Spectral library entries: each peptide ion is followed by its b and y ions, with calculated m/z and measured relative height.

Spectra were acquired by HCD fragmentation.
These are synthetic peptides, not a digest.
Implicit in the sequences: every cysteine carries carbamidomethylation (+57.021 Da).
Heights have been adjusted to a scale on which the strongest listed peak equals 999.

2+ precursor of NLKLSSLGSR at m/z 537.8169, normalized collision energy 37
175.119, 110 (y1)
228.134, 118 (b2)
262.151, 10 (y2)
319.172, 46 (y3)
356.229, 17 (b3)
424.253, 188 (y8 2+)
432.257, 41 (y4)
469.313, 62 (b4)
480.795, 23 (y9 2+)
519.289, 130 (y5)
556.345, 8 (b5)
606.321, 733 (y6)
719.405, 999 (y7)
847.500, 441 (y8)
960.584, 8 (y9)

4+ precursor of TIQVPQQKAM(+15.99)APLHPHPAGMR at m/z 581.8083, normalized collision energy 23
215.139, 235 (b2)
343.198, 95 (b3)
442.266, 20 (b4)
497.788, 12 (b9 2+)
510.599, 12 (y14 3+)
556.793, 43 (y10 2+)
628.322, 392 (y17 3+)
661.345, 255 (y18 3+)
668.330, 20 (y6)
701.348, 17 (y13 2+)
704.031, 999 (y19 3+)
765.382, 19 (y7)
941.980, 16 (y17 2+)

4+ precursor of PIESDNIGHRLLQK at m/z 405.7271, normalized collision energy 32
147.113, 272 (y1)
211.144, 323 (b2)
265.505, 52 (y6 3+)
275.171, 77 (y2)
284.512, 20 (y7 3+)
329.224, 22 (y5 2+)
340.187, 230 (b3)
388.255, 43 (y3)
397.753, 212 (y6 2+)
426.264, 999 (y7 2+)
427.219, 118 (b4)
482.806, 100 (y8 2+)
501.340, 26 (y4)
539.828, 49 (y9 2+)
542.246, 307 (b5)
597.341, 17 (y10 2+)
640.857, 59 (y11 2+)
656.289, 211 (b6)
657.441, 93 (y5)
794.500, 26 (y6)
851.521, 122 (y7)

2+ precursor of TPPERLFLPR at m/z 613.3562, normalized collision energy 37
175.119, 914 (y1)
199.108, 375 (b2)
272.172, 867 (y2)
296.160, 46 (b3)
385.256, 130 (y3)
401.258, 461 (y6 2+)
421.232, 37 (b7 2+)
465.780, 47 (y7 2+)
514.306, 394 (y8 2+)
532.324, 211 (y4)
562.832, 999 (y9 2+)
581.304, 86 (b5)
645.408, 449 (y5)
694.388, 108 (b6)
801.509, 46 (y6)
841.457, 156 (b7)
930.552, 47 (y7)
954.541, 323 (b8)
1027.605, 186 (y8)
1051.594, 102 (b9)

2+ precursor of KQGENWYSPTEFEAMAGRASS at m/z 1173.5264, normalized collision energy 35
257.161, 96 (b2)
443.225, 171 (b4)
477.242, 210 (y5)
548.279, 278 (y6)
557.268, 201 (b5)
679.319, 301 (y7)
743.347, 202 (b6)
750.356, 684 (y8)
879.399, 284 (y9)
906.410, 179 (b7)
993.442, 180 (b8)
1026.467, 477 (y10)
1256.558, 105 (y12)
1353.610, 999 (y13)
1440.642, 669 (y14)
1603.706, 140 (y15)

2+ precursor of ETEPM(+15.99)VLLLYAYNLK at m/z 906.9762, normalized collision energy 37
147.113, 309 (y1)
231.098, 125 (b2)
260.197, 383 (y2)
374.240, 659 (y3)
457.193, 26 (b4)
537.303, 713 (y4)
604.228, 32 (b5)
608.340, 817 (y5)
703.297, 29 (b6)
727.410, 115 (y12 2+)
771.404, 999 (y6)
884.488, 933 (y7)
997.572, 971 (y8)
1110.656, 759 (y9)
1209.724, 407 (y10)
1356.760, 30 (y11)
1453.812, 25 (y12)

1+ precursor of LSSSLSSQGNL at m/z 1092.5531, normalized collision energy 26
288.155, 128 (b3)
303.166, 110 (y3)
375.187, 188 (b4)
431.225, 388 (y4)
488.271, 236 (b5)
518.257, 675 (y5)
575.304, 258 (b6)
605.289, 999 (y6)
662.336, 158 (b7)
718.373, 292 (y7)
790.394, 773 (b8)
805.405, 182 (y8)
847.416, 366 (b9)
892.437, 296 (y9)
961.458, 529 (b10)
979.469, 115 (y10)

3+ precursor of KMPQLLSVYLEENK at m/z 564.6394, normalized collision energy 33
147.113, 126 (y1)
243.131, 158 (b4 2+)
260.143, 63 (b2)
261.156, 356 (y2)
299.673, 67 (b5 2+)
316.666, 54 (y5 2+)
356.215, 55 (b6 2+)
390.198, 230 (y3)
398.198, 97 (y6 2+)
399.731, 108 (b7 2+)
485.254, 344 (b4)
519.241, 717 (y4)
598.338, 624 (b5)
632.325, 800 (y5)
668.361, 36 (y11 2+)
711.422, 142 (b6)
716.381, 32 (b12 2+)
716.888, 14 (y12 2+)
795.388, 999 (y6)
798.454, 235 (b7)
894.457, 164 (y7)
897.523, 278 (b8)
981.489, 449 (y8)
1060.586, 100 (b9)
1094.573, 46 (y9)

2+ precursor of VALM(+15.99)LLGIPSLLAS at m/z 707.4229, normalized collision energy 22
106.050, 25 (y1)
171.113, 16 (b2)
177.087, 220 (y2)
284.197, 30 (b3)
290.171, 99 (y3)
403.255, 21 (y4)
431.232, 64 (b4)
490.287, 9 (y5)
544.316, 111 (b5)
587.340, 999 (y6)
657.400, 225 (b6)
700.424, 41 (y7)
714.422, 161 (b7)
757.445, 76 (y8)
827.506, 482 (b8)
870.529, 25 (y9)
983.614, 9 (y10)
1011.591, 35 (b10)
1124.675, 69 (b11)

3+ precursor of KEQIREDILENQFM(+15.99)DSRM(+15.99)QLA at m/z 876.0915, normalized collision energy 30
203.139, 236 (y2)
258.145, 124 (b2)
386.203, 107 (b3)
450.233, 999 (b7 2+)
506.775, 661 (b8 2+)
563.317, 458 (b9 2+)
627.838, 722 (b10 2+)
634.334, 86 (y5)
655.389, 61 (b5)
684.859, 775 (b11 2+)
721.366, 436 (y6)
748.889, 849 (b12 2+)
822.423, 289 (b13 2+)
836.393, 406 (y7)
864.408, 136 (y14 2+)
899.458, 540 (b7)
953.454, 103 (b15 2+)
983.428, 383 (y8)
1012.542, 454 (b8)
1075.021, 162 (b17 2+)
1125.626, 362 (b9)
1130.497, 380 (y9)
1148.538, 278 (b18 2+)
1212.568, 123 (b19 2+)
1254.669, 425 (b10)
1368.712, 155 (b11)

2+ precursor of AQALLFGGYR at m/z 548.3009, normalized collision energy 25
136.074, 1 (imm(Y))
175.119, 20 (y1)
200.103, 719 (b2)
271.140, 565 (b3)
300.150, 1 (y5 2+)
338.182, 11 (y2)
356.692, 11 (y6 2+)
384.224, 232 (b4)
395.204, 44 (y3)
413.235, 3 (y7 2+)
448.753, 11 (y8 2+)
452.225, 325 (y4)
497.308, 106 (b5)
512.782, 31 (y9 2+)
599.294, 694 (y5)
644.377, 36 (b6)
701.398, 8 (b7)
712.378, 615 (y6)
758.420, 2 (b8)
825.462, 404 (y7)
896.499, 999 (y8)
921.483, 4 (b9)
1024.557, 1 (y9)